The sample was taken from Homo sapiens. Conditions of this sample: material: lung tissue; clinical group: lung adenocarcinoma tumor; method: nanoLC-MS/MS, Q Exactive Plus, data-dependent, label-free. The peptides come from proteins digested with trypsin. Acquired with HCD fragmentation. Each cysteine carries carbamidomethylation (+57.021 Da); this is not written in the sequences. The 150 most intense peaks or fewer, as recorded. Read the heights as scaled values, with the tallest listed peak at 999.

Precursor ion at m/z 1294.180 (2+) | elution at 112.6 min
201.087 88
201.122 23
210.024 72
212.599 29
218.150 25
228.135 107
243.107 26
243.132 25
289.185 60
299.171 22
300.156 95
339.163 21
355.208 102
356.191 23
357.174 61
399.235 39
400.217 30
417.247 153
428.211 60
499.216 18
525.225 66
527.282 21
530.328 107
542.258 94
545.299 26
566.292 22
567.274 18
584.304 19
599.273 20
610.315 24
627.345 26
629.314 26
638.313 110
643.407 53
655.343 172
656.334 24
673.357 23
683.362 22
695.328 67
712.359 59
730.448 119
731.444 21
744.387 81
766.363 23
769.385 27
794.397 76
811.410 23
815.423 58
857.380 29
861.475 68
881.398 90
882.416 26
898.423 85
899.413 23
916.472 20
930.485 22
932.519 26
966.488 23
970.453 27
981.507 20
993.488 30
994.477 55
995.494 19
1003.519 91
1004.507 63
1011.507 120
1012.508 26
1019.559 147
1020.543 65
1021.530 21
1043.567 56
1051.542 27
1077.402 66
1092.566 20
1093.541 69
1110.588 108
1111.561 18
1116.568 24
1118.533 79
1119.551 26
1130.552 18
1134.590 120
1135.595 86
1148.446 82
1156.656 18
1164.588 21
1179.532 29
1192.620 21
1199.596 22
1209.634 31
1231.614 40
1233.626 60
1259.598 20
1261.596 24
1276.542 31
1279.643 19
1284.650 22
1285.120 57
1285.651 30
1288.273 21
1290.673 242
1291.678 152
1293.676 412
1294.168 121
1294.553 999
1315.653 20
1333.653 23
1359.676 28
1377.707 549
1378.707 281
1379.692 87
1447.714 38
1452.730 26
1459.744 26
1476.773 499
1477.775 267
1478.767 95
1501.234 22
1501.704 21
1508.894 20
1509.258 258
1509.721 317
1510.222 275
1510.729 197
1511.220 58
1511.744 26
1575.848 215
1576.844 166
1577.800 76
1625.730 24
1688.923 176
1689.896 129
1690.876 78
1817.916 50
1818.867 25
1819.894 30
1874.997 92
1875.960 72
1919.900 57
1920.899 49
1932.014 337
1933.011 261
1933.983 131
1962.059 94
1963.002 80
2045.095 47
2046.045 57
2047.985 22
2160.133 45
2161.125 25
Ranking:
* AEVQNLGGELVVSGVDSAMSLIQAAK at M+1 (90%)
Calculated monoisotopic mass: 2585.3371 Da; Bond coverage: 23 of 25; Source protein: Catenin alpha-1 (CTNNA1, P35221); Residues: 798-823; Taxon: Homo sapiens
Peak annotations: b2 = 201.087, y2-NH3 = 201.122, y2 = 218.150, internal VQ = 228.135, internal QN = 243.107, y3 = 289.185, b3 = 300.156, internal QNL = 356.191, internal EVQ = 357.174, y4-H2O = 399.235, y4-NH3 = 400.217, y4 = 417.247, b4 = 428.211, b5-NH3 = 525.225, y5 = 530.328, b5 = 542.258, a6 = 627.345, b6-NH3 = 638.313, y6 = 643.407, b6 = 655.343, b7-NH3 = 695.328, b7 = 712.359, y7 = 730.448, b8 = 769.385, y8 = 861.475, b9-NH3 = 881.398, b9 = 898.423, y9 = 932.519, b10-H2O = 993.488, b10-NH3 = 994.477, b10 = 1011.507, b10 13C = 1012.508, y10 = 1019.559, b11-H2O = 1092.566, b11-NH3 = 1093.541, b11 = 1110.588, y11-H2O = 1116.568, y11 = 1134.590, y11 13C = 1135.595, b12-NH3 = 1192.620, b12 = 1209.634, y12 = 1233.626, b13-NH3 = 1279.643, precursor-H2O^2+ = 1284.650, y13 = 1290.673, y13 13C = 1291.678, precursor^2+ = 1293.676, precursor^2+ 13C = 1294.168, y14-H2O = 1359.676, y14 = 1377.707, y14 13C = 1378.707, y15-NH3 = 1459.744, y15 = 1476.773, y15 13C = 1477.775, y15 13C2 = 1478.767, y16 = 1575.848, y16 13C = 1576.844, y17 = 1688.923, y19 = 1874.997, y20 = 1932.014, y20 13C = 1933.011, y21 = 2045.095